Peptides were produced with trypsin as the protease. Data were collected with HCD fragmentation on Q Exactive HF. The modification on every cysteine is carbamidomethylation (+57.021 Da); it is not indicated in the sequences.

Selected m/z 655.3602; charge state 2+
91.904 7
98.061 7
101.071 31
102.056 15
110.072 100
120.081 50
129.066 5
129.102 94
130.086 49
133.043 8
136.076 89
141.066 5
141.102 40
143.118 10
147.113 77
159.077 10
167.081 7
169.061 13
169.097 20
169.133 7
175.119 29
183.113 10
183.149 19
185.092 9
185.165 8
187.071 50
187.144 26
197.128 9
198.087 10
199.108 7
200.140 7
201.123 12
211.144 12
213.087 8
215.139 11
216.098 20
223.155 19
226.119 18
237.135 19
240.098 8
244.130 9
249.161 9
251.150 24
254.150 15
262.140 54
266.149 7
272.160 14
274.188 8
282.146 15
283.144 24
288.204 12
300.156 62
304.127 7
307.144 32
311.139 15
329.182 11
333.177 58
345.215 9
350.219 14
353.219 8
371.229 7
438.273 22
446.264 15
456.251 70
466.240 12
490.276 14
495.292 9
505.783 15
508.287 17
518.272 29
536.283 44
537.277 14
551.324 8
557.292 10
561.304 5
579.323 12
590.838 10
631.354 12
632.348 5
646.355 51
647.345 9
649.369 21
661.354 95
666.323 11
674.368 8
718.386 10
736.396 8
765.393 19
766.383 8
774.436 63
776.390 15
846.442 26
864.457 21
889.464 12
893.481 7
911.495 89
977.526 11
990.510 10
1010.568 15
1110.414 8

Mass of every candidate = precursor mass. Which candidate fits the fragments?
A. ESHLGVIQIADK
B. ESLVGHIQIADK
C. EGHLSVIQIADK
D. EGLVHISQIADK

D: EGLVHISQIADK. Per candidate, the matched b and y ions number 8 for A, 8 for B, 9 for C and 17 for D.

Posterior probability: 99%
Peak identities: {"y1": 147.113, "y2": 262.140, "y3": 333.177, "y4": 446.264, "y6": 661.354, "y7": 774.436, "y8": 911.495, "y8++": 456.251, "y9": 1010.568, "y9++": 505.783, "y11++": 590.838, "b2": 187.071, "b3": 300.156, "b5": 536.283, "b6": 649.369, "b7": 736.396, "b8": 864.457, "y1-H2O": 129.102, "y1-NH3": 130.086, "y2-H2O": 244.130, "y5-NH3": 557.292, "y8-H2O": 893.481, "b2-H2O": 169.061, "b3-H2O": 282.146, "b5-H2O": 518.272, "b6-H2O": 631.354, "b7-H2O": 718.386, "b8-H2O": 846.442, "a1": 102.056, "a2": 159.077, "a3": 272.160, "a5": 508.287, "prec-H2O++": 646.355, "internal IS-H2O": 183.113, "internal SQ-H2O": 198.087, "internal IS": 201.123, "internal SQ": 216.098, "internal HI-CO": 223.155, "internal VH": 237.135, "internal HI": 251.150, "internal ISQ": 329.182, "internal LVH": 350.219, "internal HISQ": 466.240, "imm(Q)": 101.071, "imm(H)": 110.072}